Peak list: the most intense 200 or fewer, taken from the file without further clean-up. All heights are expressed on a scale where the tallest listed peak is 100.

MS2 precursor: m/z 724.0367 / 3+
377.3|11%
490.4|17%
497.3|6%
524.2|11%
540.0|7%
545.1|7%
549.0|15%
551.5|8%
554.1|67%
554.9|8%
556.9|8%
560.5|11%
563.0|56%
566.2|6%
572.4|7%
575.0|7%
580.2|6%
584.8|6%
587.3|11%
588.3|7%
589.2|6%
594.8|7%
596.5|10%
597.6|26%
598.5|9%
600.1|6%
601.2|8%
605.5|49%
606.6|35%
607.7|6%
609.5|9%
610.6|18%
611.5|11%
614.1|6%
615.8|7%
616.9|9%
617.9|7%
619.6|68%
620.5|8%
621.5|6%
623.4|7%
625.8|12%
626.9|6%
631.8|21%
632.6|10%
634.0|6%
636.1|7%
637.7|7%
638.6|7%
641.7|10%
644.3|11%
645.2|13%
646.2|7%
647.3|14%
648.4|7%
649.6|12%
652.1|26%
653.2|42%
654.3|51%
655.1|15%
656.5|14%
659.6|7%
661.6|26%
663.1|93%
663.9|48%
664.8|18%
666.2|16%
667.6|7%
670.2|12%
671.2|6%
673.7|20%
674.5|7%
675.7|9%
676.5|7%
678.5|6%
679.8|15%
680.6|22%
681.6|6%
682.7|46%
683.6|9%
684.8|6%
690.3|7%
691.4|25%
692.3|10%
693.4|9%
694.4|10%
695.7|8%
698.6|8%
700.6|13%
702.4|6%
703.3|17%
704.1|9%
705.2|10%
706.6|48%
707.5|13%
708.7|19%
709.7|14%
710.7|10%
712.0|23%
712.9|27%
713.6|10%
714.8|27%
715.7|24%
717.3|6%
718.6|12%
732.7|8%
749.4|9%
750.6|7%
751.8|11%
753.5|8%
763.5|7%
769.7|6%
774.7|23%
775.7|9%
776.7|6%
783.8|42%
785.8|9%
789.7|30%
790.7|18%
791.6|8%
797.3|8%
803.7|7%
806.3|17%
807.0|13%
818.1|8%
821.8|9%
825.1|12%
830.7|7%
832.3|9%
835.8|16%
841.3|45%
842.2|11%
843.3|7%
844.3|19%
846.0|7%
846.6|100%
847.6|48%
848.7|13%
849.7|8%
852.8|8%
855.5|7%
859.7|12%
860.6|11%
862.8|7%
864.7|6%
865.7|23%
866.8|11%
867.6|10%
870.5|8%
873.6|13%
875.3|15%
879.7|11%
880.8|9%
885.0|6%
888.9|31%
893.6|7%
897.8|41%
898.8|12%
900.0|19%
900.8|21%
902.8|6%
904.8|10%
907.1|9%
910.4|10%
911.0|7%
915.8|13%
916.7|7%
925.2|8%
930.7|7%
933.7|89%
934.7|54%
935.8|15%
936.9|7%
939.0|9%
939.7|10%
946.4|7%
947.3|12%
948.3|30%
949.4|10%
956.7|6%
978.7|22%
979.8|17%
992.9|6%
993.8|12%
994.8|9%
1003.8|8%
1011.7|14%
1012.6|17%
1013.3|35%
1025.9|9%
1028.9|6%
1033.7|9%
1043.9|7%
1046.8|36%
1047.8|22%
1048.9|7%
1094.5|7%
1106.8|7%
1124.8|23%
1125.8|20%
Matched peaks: y3 = 377.3, y4 = 490.4, y5 = 605.5, y6 = 718.6, y7 = 789.7, y8 = 846.6, y9 = 933.7, y10 = 1046.8, y10(2+) = 524.2, b11(2+) = 563.0, b12(2+) = 619.6, b13(2+) = 663.1, b16(2+) = 783.8, b17(2+) = 841.3, b18(2+) = 897.8, b19(2+) = 948.3, y6-H2O = 700.6, b11-H2O(2+) = 554.1, b14-H2O(2+) = 682.7, y7 13C = 790.7, y8 13C = 847.6, y9 13C = 934.7, y10 13C = 1047.8
First choice: GGELTHDEATIISGALDLTEK, 0.99
Theoretical neutral mass: 2169.0801 Da
Mass error: +3.8 ppm
Explained intensity: 32%
Cleavages seen: 9 of 20
From protein: CNNM transmembrane domain-containing protein (SELMODRAFT_136713, D8R383)
Location: 192-212
Protein's organism: Selaginella moellendorffii
Observed mass: 2169.088 Da
Residues the ladder does not order: G1-I11, E20-K21

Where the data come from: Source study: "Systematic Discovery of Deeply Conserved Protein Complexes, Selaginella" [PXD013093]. The specimen is from Selaginella moellendorffii. The sample: run type: fraction series; material: green tissue; extract: native protein extract, size exclusion chromatography; fraction: SEC fraction 06. The proteins were cleaved with trypsin. The instrument in this experiment was Orbitrap Fusion Lumos. Low-resolution MS/MS; allow 0.5 m/z on fragment masses.